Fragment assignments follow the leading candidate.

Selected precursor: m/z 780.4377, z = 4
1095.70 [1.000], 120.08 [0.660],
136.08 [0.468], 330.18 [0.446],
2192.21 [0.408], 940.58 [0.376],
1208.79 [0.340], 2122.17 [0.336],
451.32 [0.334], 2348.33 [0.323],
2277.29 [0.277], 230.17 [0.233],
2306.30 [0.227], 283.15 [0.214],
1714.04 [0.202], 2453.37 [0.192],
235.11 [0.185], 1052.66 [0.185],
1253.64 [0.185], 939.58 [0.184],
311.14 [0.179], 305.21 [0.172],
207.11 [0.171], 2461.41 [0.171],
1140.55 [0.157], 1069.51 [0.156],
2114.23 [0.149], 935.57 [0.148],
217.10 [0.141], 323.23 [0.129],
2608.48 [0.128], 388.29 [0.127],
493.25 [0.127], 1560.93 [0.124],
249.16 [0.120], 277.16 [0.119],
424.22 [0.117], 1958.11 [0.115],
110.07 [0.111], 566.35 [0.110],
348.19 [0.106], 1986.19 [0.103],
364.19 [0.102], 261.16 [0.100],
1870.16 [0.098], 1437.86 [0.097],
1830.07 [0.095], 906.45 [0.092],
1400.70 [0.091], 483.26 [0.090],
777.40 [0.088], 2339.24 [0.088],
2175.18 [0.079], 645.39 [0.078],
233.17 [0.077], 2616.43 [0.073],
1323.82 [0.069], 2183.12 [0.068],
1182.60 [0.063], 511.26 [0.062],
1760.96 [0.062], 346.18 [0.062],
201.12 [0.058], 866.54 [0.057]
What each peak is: 1095.70 y4; 120.08 immonium F; 136.08 immonium Y; 330.18 b3-H2O; 1208.79 y5; 451.32 y1; 2348.33 y12; 2277.29 y11; 283.15 internal-YF-CO; 235.11 b2; 311.14 internal-YF; 305.21 intact tag; 207.11 a2; 2461.41 y13; 2114.23 y10; 217.10 b2-H2O; 2608.48 y14; 493.25 b4-H2O; 249.16 internal-LY-CO; 277.16 internal-LY; 424.22 internal-LYF; 566.35 y2; 348.19 b3; 364.19 internal-SLY; 261.16 internal-FL; 1870.16 y8; 1437.86 y7; 483.26 a4; 777.40 internal-DK[TMTpro]ND; 645.39 internal-PK[TMTpro]D; 233.17 internal-FL-CO; 1323.82 y6; 511.26 b4; 346.18 internal-SLY-H2O; 201.12 internal-SL
Peptide call: FSLYFLAYEDK[TMTpro]NDIPK[TMTpro]DK[TMTpro] (prob. 99%)
Mods: a TMTpro tag on K11, a TMTpro tag on K16 and a TMTpro tag on K18
Formula: C128[13C]21H227N25[15N]6O40
Calculated monoisotopic mass: 3117.7208 Da
Mass error: +0.3 ppm
Share of listed intensity explained: 61%
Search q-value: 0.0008
From protein: Lactoylglutathione lyase (Glo1, Q6P7Q4)
Protein positions: 68-85
Organism: Rattus norvegicus
Neutral mass: 3117.722 Da
Residues whose order the peaks leave open: F1-S2, E9-D10, P15-K16

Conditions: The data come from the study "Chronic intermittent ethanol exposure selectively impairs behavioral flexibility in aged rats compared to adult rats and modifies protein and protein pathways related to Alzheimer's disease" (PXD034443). Organism: Rattus norvegicus. The sample: material: hippocampus; time: young adult (8 weeks old at start); tmt mix: ethanol gavage and water gavage rats; fraction: 11. Proteins were proteolysed with trypsin. Spectra were acquired on Q Exactive HF.